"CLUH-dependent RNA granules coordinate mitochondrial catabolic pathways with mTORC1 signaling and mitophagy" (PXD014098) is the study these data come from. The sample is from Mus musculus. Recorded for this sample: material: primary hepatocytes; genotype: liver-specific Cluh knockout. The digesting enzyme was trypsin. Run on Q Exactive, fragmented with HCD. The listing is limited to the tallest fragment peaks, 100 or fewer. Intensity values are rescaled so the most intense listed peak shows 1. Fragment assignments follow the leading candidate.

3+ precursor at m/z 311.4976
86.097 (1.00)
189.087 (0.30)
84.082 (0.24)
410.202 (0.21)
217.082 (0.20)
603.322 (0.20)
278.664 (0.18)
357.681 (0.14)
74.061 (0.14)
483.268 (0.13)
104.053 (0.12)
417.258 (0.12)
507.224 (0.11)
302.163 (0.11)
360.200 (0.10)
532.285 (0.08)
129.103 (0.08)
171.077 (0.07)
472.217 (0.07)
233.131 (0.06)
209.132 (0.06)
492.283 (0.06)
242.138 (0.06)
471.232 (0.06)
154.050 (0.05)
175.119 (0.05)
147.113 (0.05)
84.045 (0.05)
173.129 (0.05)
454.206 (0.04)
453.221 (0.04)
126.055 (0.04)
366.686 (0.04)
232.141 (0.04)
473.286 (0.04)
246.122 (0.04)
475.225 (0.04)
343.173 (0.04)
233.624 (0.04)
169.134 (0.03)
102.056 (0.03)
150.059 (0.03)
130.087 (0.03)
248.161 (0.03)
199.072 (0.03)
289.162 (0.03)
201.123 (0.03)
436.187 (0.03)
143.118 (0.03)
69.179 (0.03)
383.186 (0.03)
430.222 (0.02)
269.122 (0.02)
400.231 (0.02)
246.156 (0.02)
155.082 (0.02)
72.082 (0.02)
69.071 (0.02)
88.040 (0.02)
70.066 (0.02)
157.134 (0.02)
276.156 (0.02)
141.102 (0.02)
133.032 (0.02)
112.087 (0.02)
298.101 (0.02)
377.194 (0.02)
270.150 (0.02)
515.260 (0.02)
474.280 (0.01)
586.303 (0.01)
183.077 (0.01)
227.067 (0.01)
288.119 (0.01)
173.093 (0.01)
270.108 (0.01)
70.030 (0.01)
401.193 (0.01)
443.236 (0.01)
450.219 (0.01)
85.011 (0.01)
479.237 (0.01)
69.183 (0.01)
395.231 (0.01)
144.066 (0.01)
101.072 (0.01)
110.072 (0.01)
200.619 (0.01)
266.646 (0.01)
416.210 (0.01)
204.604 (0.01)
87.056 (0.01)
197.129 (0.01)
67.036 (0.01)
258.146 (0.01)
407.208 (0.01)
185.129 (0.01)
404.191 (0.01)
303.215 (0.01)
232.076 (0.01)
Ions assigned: y1 +K (147.113), y1 2+ (74.061), y2 +R (303.215), y3 +N (417.258), y3 2+ (209.132), y4 +D (532.285), y4 2+ (266.646), y5 +A (603.322), y5 2+ (302.163), y6 2+ +E (366.686), y7 2+ +S (410.202), b2 +LS (201.123), y1-H2O (129.103), y1-NH3 (130.087), y3-NH3 (400.231), y3-NH3 2+ (200.619), y4-NH3 (515.260), y6-H2O 2+ (357.681), y7-H2O 2+ (401.193), a2 (173.129), int(SE-CO) (189.087), int(SE-H2O) (199.072), int(SE) (217.082), int(SEA-H2O) (270.108), int(SEA) (288.119), immonium E-H2O (84.045), immonium K-NH3 (84.082), immonium L/I (86.097), immonium N (87.056), immonium D (88.040), immonium E (102.056), immonium R-NH3 (112.087)
Interpretation: LSEADNRK
Confidence: 99%
Theoretical neutral mass: 931.4723 Da | Precursor error: -1.4 ppm | Explained intensity: 60% | Cleavages seen: 7 of 7 | Protein: Translocon-associated protein subunit gamma (Ssr3, Q9DCF9) | Protein's organism: Mus musculus | Observed mass: 931.471 Da | Order not fixed by the main ion series: none